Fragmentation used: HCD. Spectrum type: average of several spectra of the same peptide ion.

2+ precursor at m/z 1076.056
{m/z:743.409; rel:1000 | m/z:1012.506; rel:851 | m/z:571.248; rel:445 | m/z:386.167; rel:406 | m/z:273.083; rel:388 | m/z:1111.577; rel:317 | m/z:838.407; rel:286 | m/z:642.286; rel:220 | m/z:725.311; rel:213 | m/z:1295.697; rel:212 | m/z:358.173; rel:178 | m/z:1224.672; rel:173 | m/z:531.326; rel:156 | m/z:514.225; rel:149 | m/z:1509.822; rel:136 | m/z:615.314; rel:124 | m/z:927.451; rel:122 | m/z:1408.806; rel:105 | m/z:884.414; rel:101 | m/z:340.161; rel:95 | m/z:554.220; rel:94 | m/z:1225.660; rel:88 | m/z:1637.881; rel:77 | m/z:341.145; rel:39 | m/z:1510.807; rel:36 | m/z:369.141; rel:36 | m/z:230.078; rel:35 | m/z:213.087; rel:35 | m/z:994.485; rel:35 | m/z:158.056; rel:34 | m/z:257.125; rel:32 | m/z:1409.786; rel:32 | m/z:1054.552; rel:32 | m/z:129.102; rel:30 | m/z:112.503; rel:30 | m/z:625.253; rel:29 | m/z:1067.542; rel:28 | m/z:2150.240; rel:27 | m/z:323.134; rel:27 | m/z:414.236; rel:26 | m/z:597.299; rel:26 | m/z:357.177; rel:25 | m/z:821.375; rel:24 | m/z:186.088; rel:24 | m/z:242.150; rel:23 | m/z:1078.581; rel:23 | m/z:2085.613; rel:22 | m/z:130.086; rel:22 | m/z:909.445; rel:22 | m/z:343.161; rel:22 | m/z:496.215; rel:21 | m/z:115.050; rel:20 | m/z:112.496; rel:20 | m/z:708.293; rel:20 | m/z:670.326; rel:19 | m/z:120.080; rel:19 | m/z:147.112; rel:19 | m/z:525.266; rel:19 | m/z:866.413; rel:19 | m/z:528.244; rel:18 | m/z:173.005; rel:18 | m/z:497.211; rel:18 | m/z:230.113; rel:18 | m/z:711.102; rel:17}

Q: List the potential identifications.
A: [+43.0058]-NDLQGATLAIVPGDPDRVEK
Conf.: high, 99%

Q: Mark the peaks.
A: y1 = 147.11, y4 = 531.33, y6 = 743.41, y9 = 1012.51, y10 = 1111.58, y11 = 1224.67, y12 = 1295.70, y14 = 1509.82, y16 = 1637.88, b1 = 158.06, b2 = 273.08, b3 = 386.17, b4 = 514.23, b5 = 571.25, b6 = 642.29, b9 = 927.45, y1-18 = 129.10, y1-17 = 130.09, y9-18 = 994.49, b3-17 = 369.14, b4-18 = 496.22, b5-17 = 554.22, b6-17 = 625.25, b8-18 = 838.41, b9-18 = 909.45, a3 = 358.17, parent-17(2+) = 1067.54, int QG = 186.09, int DP = 213.09, int GAT = 230.11, int LQ = 242.15, int QGA = 257.13, int DLQ = 357.18, int PDRVE = 597.30, y11+i = 1225.66, y14+i = 1510.81

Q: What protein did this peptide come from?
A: Uridine phosphorylase (udp, P12758), residues 14 to 33.

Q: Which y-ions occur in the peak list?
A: y1, y4, y6, y9, y10, y11, y12, y14 and y16.